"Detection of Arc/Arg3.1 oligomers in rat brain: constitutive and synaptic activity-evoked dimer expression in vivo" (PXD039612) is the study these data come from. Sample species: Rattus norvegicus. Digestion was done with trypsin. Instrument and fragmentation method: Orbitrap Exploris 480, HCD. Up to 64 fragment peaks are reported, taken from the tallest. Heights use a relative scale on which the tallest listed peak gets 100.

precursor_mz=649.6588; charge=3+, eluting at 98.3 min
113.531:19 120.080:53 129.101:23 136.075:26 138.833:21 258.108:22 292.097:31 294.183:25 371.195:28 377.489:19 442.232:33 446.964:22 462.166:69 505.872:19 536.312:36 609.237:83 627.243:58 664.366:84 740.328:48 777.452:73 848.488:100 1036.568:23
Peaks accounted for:
ion	m/z
y_2	294.183
y_4	536.312
y_5	664.366
y_6	777.452
y_7	848.488
y_9	1036.568
b_2	292.097
b_5	627.243
b_6	740.328
y_1-H2O	129.101
b_4-H2O	462.166
b_5-H2O	609.237
int(QE)	258.108
int(IQE)	371.195
int(AIQE)	442.232
imm. F	120.080
Candidate: (cam)-M(ox)SSTFIGNSTAIQELFK
Confidence: favoured, 75%
Other possibilities: anything else (outside chance, 25%)